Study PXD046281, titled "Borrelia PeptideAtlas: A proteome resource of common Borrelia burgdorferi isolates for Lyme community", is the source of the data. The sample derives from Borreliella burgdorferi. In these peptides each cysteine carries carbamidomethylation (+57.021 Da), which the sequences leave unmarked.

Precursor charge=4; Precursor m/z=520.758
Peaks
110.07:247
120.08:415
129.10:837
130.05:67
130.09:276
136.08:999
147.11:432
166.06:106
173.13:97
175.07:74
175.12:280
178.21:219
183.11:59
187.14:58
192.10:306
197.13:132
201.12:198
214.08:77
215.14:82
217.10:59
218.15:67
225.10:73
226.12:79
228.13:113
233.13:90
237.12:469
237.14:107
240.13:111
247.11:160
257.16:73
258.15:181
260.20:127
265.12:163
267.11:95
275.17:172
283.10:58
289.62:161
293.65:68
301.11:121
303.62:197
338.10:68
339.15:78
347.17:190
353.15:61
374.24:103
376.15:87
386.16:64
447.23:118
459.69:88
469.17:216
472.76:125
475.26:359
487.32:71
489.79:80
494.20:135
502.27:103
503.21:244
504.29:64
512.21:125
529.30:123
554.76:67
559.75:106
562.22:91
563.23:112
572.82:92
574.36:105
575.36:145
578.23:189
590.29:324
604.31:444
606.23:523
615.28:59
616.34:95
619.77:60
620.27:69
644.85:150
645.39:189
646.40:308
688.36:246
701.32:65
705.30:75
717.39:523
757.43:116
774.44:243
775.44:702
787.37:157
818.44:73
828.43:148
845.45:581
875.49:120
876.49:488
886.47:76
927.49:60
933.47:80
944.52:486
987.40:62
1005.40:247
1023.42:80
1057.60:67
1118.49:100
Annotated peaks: -
Proposed peptide: no reliable match
Precursor neutral mass: 2079.003 Da